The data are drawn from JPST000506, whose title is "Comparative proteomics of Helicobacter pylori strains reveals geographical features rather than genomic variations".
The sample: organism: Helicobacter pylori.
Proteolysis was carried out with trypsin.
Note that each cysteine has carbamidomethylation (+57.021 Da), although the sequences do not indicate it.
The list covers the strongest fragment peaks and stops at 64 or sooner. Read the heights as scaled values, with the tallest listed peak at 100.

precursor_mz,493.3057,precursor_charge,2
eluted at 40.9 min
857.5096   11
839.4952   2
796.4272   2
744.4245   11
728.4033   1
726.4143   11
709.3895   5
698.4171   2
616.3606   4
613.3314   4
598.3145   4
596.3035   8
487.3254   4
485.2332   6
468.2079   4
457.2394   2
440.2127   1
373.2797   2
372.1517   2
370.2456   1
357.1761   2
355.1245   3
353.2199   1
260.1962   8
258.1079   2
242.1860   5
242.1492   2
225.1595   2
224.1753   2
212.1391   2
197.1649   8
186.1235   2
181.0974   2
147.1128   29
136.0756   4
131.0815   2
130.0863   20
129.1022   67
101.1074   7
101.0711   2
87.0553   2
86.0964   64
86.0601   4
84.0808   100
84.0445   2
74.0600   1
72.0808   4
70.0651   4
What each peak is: 147.1128 [y1]; 260.1962 [y2]; 373.2797 [y3]; 487.3254 [y4]; 616.3606 [y5]; 744.4245 [y6]; 857.5096 [y7]; 242.1860 [b2]; 370.2456 [b3]; 613.3314 [b5]; 726.4143 [b6]; 839.4952 [b7]; 129.1022 [y1-H2O]; 130.0863 [y1-NH3]; 224.1753 [b2-H2O]; 225.1595 [b2-NH3]; 353.2199 [b3-NH3]; 596.3035 [b5-NH3]; 709.3895 [b6-NH3]; 101.1074 [a1]; 698.4171 [a6]; 242.1492 [int LQ]; 258.1079 [int QE]; 357.1761 [int ENL]; 372.1517 [int QEN]; 485.2332 [int LQEN]; 84.0445 [immonium E-H2O]; 84.0808 [immonium K-NH3]; 86.0964 [immonium L/I]; 87.0553 [immonium N]; 101.0711 [immonium Q]
Rank 1: KLQENLLK
Reliability: 0.99
Mods: none
Formula: C44H80N12O13
Theoretical neutral mass: 984.5968 Da
Precursor error: +0.1 ppm
Bond coverage: 7 of 7
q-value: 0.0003
Precursor neutral mass: 984.597 Da
Order not fixed by the main ion series: none